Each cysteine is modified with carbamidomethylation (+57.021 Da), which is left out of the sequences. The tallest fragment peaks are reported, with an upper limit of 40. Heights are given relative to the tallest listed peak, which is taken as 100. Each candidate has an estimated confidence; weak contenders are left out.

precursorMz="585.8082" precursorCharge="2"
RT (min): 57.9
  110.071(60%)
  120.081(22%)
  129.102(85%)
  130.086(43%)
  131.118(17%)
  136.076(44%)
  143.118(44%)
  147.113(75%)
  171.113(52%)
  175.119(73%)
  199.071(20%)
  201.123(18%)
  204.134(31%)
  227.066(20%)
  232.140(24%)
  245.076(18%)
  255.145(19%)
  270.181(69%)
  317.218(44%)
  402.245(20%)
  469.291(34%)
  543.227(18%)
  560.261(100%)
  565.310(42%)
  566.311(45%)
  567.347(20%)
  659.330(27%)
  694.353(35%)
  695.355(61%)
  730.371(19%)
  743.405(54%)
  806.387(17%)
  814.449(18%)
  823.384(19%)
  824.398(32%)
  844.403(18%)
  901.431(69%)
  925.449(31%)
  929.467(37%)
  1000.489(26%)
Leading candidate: AVVGNAVPCGAR
Match confidence: 99%
Chemical formula: C48H83N17O15S
Precursor error: +3.7 ppm
Bond coverage: 8 of 11
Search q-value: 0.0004
Neutral mass: 1169.602 Da
Residues the ladder does not order: A1-V2, P8-G10
Ion assignments:
  110.071(60%) <?>
  120.081(22%) <?>
  129.102(85%) <?>
  130.086(43%) <?>
  131.118(17%) <?>
  136.076(44%) <?>
  143.118(44%) <a2>
  147.113(75%) <?>
  171.113(52%) <b2>
  175.119(73%) <y1>
  199.071(20%) <?>
  201.123(18%) <?>
  204.134(31%) <?>
  227.066(20%) <?>
  232.140(24%) <?>
  245.076(18%) <?>
  255.145(19%) <?>
  270.181(69%) <b3>
  317.218(44%) <?>
  402.245(20%) <?>
  469.291(34%) <?>
  543.227(18%) <?>
  560.261(100%) <y5>
  565.310(42%) <?>
  566.311(45%) <?>
  567.347(20%) <?>
  659.330(27%) <y6>
  694.353(35%) <?>
  695.355(61%) <?>
  730.371(19%) <y7>
  743.405(54%) <?>
  806.387(17%) <?>
  814.449(18%) <?>
  823.384(19%) <?>
  824.398(32%) <?>
  844.403(18%) <y8>
  901.431(69%) <y9>
  925.449(31%) <b10>
  929.467(37%) <?>
  1000.489(26%) <y10>

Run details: The biological source of the sample is Mus musculus. The study asks how changes in global protein synthesis rates alter protein degradation and dilution rates in mammalian cells. It combines live-cell imaging and modelling with label-free proteomics of mouse fibroblasts (NIH/3T3) and mouse embryonic stem cells (CGR8) treated with cycloheximide or DMSO vehicle. Proteins were subjected to digestion with trypsin. Spectra were acquired by HCD fragmentation; the instrument was Orbitrap Exploris 480.